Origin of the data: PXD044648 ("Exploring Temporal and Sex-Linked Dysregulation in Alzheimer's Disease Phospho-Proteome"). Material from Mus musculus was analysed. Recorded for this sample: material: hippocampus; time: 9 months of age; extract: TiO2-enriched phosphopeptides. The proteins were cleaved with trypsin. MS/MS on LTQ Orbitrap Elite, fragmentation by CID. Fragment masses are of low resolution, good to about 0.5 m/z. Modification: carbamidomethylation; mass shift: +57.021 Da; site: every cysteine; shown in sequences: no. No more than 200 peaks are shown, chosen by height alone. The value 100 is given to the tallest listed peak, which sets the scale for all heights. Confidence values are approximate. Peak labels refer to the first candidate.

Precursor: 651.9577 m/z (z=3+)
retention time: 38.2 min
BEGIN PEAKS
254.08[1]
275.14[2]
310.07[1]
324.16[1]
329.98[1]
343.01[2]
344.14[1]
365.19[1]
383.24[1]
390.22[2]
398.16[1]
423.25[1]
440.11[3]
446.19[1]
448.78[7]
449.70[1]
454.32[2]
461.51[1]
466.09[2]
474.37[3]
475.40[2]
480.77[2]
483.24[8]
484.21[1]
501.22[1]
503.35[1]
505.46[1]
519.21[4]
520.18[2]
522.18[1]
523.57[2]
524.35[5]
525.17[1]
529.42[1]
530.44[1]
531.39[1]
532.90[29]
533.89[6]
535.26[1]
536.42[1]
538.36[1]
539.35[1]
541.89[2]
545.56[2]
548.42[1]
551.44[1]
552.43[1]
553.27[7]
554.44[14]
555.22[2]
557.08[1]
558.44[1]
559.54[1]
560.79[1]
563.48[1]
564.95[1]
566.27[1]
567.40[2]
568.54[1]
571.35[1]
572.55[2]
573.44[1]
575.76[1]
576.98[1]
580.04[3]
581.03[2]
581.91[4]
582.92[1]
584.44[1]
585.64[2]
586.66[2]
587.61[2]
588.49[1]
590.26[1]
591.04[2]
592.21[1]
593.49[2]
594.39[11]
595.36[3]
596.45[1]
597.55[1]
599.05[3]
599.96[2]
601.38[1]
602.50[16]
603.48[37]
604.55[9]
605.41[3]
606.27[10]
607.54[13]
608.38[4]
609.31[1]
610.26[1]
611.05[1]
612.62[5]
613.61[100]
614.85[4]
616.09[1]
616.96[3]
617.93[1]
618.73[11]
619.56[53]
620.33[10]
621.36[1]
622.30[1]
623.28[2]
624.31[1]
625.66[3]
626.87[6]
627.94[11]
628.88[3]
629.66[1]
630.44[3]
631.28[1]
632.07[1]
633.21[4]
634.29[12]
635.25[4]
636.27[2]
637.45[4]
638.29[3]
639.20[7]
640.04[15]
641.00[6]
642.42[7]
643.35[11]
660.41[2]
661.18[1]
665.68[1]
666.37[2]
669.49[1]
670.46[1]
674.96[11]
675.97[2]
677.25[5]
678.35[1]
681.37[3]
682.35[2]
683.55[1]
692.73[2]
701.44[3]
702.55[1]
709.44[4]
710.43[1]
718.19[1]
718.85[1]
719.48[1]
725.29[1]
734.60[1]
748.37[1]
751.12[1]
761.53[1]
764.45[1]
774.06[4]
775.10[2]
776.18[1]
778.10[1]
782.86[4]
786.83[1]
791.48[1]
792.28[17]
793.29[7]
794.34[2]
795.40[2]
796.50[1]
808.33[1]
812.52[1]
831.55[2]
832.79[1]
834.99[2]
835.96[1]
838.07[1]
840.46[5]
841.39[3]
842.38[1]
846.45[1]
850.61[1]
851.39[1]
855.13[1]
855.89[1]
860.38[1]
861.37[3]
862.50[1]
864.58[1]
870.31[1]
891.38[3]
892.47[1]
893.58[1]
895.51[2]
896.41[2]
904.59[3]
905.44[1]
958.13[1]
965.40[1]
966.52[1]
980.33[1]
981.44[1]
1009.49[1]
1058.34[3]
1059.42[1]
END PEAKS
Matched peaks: y2 +QK at 275.14, y3 +D at 390.22, y4 +E at 519.21, y5 +S at 606.27, y6 +A at 677.25, y7 +D at 792.28, y8 +V at 891.38, y9 +S[Phospho] at 1058.34, y12++ +QNT at 701.44, b4 at 454.32, b5 +V at 553.27, b6 +Q at 681.37, b7 +N at 795.40, b8++ +T at 448.78, b10++ +S[Phospho]V at 581.91, b12++ +DA at 674.96, b14++ +SE at 782.86, b15++ +D at 840.46, b9-H3PO4++ at 483.24, precursor-H3PO4+++ at 619.56, y6 13C at 678.35, y7 13C at 793.29, b7 13C at 796.50, y8 13C at 892.47, y9 13C at 1059.42
Leading candidate: RPEAVQNTS[Phospho]VDASEDQK
Assignment confidence: 98%
Alternatives: -
PTMs: phosphorylation on S9
Chemical formula: C75H125N24O35P
Precursor mass error: +1.8 ppm
Cleavages seen: 12 of 16
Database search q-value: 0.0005
Residues the ladder does not order: R1-A4, Q16-K17